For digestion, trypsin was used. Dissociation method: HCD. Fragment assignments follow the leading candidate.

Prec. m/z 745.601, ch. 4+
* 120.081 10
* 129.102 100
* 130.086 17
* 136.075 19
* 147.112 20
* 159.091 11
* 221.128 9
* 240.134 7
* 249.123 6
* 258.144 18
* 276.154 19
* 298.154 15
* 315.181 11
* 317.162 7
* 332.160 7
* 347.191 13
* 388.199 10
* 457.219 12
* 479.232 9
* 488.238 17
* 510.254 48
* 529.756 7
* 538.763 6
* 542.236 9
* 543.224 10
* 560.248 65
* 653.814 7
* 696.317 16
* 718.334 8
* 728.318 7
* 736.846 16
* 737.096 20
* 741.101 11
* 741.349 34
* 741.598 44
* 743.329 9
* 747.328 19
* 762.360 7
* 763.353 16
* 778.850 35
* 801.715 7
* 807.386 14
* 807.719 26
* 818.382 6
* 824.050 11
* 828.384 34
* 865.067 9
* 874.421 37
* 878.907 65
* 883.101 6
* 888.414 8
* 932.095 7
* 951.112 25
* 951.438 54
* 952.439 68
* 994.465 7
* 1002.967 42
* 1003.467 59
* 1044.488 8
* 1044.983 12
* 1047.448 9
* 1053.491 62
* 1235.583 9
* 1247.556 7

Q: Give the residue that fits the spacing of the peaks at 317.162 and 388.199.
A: The interval measures 71.037 and matches alanine (A), residue mass 71.037.

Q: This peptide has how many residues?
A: Peptide length = 26 residues.

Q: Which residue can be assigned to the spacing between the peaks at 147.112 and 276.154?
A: The step is 129.042; glutamate (E) has residue mass 129.043 and matches it.

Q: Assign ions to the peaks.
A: {"129.102": "y1-H2O", "952.439": "y16^2", "878.907": "y15^2", "560.248": "b6", "1053.491": "y18^2", "1003.467": "y17^2 iso1", "510.254": "y4", "741.598": "p-NH3^4 iso1", "1002.967": "y17^2", "874.421": "b8", "778.850": "y13^2", "741.349": "p-NH3^4", "828.384": "y14^2", "807.719": "y20^3 iso1", "147.112": "y1", "276.154": "y2", "136.075": "Imm-Y", "258.144": "y2-H2O", "130.086": "y1-NH3", "488.238": "b9^2", "696.317": "y6", "807.386": "y20^3", "347.191": "y3", "1044.983": "y18-NH3^2", "159.091": "Imm-W", "824.050": "b22^3", "741.101": "p-H2O^4", "315.181": "internal-WK", "388.199": "b4", "543.224": "b6-NH3", "120.081": "Imm-F", "479.232": "b9-H2O^2", "221.128": "internal-TF-CO", "743.329": "y12^2", "542.236": "b6-H2O", "1235.583": "b22^2", "1044.488": "y18-H2O^2", "888.414": "y23^3", "728.318": "b7-H2O", "653.814": "b12-H2O^2", "317.162": "b3", "932.095": "y24^3", "529.756": "b10-H2O^2", "538.763": "b10^2", "249.123": "internal-TF"}

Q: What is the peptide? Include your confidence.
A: KGMAGDWKTTFTVAQNERFDADYAEK
How sure: very high
Alternatives: none in contention

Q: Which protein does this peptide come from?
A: Sulfotransferase 1A1 (SULT1A1, P50225), residues 258 to 283 (not unique: other genes encoding it, 2).

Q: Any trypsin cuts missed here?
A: n = 3; after K1, K8 and R18.